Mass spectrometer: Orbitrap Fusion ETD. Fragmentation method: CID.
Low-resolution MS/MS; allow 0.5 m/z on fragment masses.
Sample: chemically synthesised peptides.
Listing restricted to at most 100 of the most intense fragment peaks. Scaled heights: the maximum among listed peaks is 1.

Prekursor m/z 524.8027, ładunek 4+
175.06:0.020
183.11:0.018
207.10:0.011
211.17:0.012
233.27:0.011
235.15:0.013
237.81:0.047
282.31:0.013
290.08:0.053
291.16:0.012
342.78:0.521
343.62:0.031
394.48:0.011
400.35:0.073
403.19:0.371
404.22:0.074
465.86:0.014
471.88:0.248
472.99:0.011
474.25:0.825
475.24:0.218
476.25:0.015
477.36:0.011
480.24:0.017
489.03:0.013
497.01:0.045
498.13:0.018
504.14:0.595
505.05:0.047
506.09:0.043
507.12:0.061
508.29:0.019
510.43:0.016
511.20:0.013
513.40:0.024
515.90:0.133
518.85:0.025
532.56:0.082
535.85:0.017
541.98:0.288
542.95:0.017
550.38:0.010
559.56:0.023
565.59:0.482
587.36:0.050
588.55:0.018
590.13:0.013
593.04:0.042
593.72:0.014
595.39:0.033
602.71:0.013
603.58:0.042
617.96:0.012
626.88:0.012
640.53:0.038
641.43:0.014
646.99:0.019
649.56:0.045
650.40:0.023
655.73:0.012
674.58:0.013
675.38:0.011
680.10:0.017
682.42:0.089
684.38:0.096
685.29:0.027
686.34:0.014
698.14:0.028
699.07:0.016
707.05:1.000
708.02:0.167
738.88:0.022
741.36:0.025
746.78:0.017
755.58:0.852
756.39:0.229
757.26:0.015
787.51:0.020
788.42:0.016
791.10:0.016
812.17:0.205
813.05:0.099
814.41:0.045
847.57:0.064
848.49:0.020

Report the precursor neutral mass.
Neutral mass: 2095.182 Da; formula: (m/z − 1.00728) × 4.

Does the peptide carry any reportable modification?
No, there is none to report.

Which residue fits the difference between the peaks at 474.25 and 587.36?
The difference is 113.11, which corresponds to leucine or isoleucine (L/I), residue mass 113.08.

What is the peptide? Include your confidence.
LSIPHTHLLATLDPLALDR (99%)

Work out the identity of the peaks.
  237.81 y_4++
  290.08 y_2
  342.78 y_6++
  400.35 y_7++
  403.19 y_3
  404.22 y_3 iso1
  471.88 b_13+++
  474.25 y_4
  475.24 y_4 iso1
  504.14 b_14+++
  541.98 b_15+++
  565.59 b_16+++
  587.36 y_5
  588.55 y_5 iso1
  593.04 b_11++
  649.56 b_12++
  684.38 y_6
  685.29 y_6 iso1
  707.05 b_13++
  755.58 b_14++
  812.17 b_15++
  847.57 b_16++